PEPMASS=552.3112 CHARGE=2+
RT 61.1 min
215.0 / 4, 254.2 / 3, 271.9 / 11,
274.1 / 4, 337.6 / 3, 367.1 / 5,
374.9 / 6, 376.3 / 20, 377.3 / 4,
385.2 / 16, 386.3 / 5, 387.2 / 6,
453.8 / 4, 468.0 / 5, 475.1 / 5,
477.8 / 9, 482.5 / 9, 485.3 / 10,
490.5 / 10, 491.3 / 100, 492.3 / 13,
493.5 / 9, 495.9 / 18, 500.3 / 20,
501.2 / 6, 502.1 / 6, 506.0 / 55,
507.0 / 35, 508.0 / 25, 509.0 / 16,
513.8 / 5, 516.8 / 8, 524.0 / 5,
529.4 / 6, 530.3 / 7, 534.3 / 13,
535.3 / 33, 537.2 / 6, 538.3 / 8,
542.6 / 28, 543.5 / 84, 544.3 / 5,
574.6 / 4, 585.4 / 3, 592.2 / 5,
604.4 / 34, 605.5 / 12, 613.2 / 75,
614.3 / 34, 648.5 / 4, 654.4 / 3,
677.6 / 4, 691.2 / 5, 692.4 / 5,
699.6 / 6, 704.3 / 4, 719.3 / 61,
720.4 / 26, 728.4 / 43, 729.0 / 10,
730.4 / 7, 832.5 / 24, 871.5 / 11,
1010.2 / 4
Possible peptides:
1. [Acetyl]-AGTLDLDK[TMT6plex] [confident]
Elemental formula: C45[13C]4H83N10[15N]O17; Intensity explained: 60%; Bonds covered: 6 of 7; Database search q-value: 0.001; Protein match: RAS guanyl-releasing protein 2 (RASGRP2, Q7LDG7); Location: 2-9; Order taken from the database: G2-T3
Peak annotations:
376.3  y1
491.3  y2
604.4  y3
719.3  y4
832.5  y5
495.9  y7++
271.9  b3
385.2  b4
500.3  b5
613.2  b6
728.4  b7
254.2  b3-H2O
367.1  b4-H2O
543.5  precursor-H2O++
377.3  y1 M+1
386.3  b4 M+1
492.3  y2 M+1
501.2  b5 M+1
605.5  y3 M+1
614.3  b6 M+1
720.4  y4 M+1

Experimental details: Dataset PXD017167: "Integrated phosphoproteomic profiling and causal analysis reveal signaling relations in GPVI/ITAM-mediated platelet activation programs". Species: Homo sapiens. Recorded for this sample: material: washed platelets; clinical group: healthy; extract: phosphotyrosine immunoaffinity enriched peptides. Protein digestion was performed with trypsin. Instrument: Orbitrap Fusion ETD; fragmentation: CID. Expect fragment mass errors of up to 0.5 m/z.